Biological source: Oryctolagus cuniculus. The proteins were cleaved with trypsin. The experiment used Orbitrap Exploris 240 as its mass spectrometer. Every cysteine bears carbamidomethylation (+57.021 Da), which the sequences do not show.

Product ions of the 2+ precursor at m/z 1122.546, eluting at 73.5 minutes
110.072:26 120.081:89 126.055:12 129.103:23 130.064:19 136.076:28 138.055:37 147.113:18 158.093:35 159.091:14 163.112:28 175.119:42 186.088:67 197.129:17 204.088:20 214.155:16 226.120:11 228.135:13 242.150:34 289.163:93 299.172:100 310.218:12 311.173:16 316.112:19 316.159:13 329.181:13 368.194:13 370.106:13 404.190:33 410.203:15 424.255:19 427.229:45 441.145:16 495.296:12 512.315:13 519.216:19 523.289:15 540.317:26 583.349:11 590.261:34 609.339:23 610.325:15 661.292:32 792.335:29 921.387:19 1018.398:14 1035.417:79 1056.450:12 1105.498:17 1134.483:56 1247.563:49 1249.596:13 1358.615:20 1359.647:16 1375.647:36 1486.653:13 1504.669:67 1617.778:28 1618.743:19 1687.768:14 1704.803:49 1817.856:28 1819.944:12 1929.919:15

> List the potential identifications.
NAIQLSIEQLVNEMAADDNR
P(correct): 99%

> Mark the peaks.
  158.093 a2
  175.119 y1
  186.088 b2
  214.155 internal IQ-CO
  242.150 internal IQ
  289.163 y2
  299.172 b3
  311.173 internal QLS-H2O
  329.181 internal QLS
  404.190 y3
  410.203 b4-NH3
  427.229 b4
  519.216 y4
  523.289 b5-NH3
  540.317 b5
  590.261 y5
  609.339 b6-H2O
  610.325 b6-NH3
  661.292 y6
  792.335 y7
  921.387 y8
  1018.398 y9-NH3
  1035.417 y9
  1134.483 y10
  1247.563 y11
  1358.615 y12-NH3
  1375.647 y12
  1486.653 y13-H2O
  1504.669 y13
  1617.778 y14
  1687.768 y15-NH3
  1704.803 y15
  1817.856 y16